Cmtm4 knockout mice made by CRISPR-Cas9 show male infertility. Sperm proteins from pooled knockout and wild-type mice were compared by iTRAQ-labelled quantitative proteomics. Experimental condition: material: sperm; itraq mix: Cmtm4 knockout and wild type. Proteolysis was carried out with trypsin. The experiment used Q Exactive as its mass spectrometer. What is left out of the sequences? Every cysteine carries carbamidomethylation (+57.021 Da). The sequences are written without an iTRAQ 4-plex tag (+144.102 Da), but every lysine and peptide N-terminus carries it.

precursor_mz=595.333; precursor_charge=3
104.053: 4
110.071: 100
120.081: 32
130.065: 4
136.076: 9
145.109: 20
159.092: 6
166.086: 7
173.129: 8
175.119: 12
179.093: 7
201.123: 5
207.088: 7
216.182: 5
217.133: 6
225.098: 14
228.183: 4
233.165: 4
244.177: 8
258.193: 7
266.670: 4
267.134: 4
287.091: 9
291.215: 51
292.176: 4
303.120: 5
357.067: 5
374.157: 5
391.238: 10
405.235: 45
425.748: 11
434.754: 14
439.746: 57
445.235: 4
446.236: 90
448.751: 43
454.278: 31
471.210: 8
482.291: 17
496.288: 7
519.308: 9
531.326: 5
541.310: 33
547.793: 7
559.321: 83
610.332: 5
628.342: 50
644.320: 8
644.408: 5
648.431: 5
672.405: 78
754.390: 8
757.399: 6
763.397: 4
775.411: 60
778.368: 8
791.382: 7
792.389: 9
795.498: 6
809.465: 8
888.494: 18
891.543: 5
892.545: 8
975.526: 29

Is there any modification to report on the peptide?
No modification to report.

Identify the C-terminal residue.
Lysine (K)

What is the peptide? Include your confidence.
VSDILHSIFSSYK (prob. 0.99)

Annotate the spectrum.
110.071 immonium H, 446.236 b3, 559.321 b4, 672.405 b5, 775.411 y5, 439.746 b7-H2O^2, 291.215 y1, 628.342 y4, 405.235 b6^2, 448.751 b7^2, 541.310 y3, 120.081 immonium F, 454.278 y2, 975.526 y7, 145.109 intact tag, 888.494 y6, 225.098 HS internal, 136.076 immonium Y, 173.129 SI-CO internal, 809.465 b6, 244.177 b1, 496.288 b8-H2O^2, 207.088 HS-H2O internal, 547.793 y8-H2O^2, 757.399 y5-H2O, 610.332 y4-H2O, 201.123 SI internal, 644.408 a5, 531.326 a4, 216.182 a1

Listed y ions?
y1, y2, y3, y4, y5, y6 and y7.